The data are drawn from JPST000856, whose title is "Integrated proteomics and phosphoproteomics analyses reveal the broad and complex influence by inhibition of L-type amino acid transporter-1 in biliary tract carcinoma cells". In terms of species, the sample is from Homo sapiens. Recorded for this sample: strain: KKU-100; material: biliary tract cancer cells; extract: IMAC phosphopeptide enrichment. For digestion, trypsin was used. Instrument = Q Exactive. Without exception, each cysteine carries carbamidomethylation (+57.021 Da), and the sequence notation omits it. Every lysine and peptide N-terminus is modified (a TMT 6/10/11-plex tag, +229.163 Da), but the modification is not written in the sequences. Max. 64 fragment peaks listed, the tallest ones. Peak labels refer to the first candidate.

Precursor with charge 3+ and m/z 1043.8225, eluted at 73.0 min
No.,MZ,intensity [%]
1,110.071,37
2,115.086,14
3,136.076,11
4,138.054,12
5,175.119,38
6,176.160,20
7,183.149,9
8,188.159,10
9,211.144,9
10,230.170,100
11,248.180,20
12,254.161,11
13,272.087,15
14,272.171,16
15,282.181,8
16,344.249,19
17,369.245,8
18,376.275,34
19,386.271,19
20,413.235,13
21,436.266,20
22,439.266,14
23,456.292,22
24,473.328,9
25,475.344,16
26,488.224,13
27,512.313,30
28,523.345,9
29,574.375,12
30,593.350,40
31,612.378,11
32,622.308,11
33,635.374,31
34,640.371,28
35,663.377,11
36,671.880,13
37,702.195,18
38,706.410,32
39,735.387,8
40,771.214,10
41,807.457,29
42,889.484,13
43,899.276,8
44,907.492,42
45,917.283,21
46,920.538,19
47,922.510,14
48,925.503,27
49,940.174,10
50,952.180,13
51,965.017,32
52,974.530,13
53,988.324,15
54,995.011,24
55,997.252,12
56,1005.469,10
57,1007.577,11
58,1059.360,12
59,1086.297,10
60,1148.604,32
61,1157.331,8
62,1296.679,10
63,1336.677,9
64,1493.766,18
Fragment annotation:
ion	m/z
y1+	175.119
y4+	456.292
y5+	593.350
y8+	922.510
y10+	1148.604
y13+	1493.766
b1+	386.271
y4-NH3+	439.266
y17-H3PO4++	965.017
b3-H3PO4+	512.313
b4-H3PO4+	640.371
b7-H3PO4+	1005.469
PLA internal	282.181
imm(H)	110.071
intact tag	230.170
Match: RGS[+79.9663]QPST[+79.9663]PRLS[+79.9663]PTFPESIEHPLAR
Estimated probability: 65%
Could also be: RGS[+79.9663]QPS[+79.9663]TPRLS[+79.9663]PTFPESIEHPLAR 15%; RGSQPS[+79.9663]T[+79.9663]PRLS[+79.9663]PTFPESIEHPLAR 5%
Taxon: Homo sapiens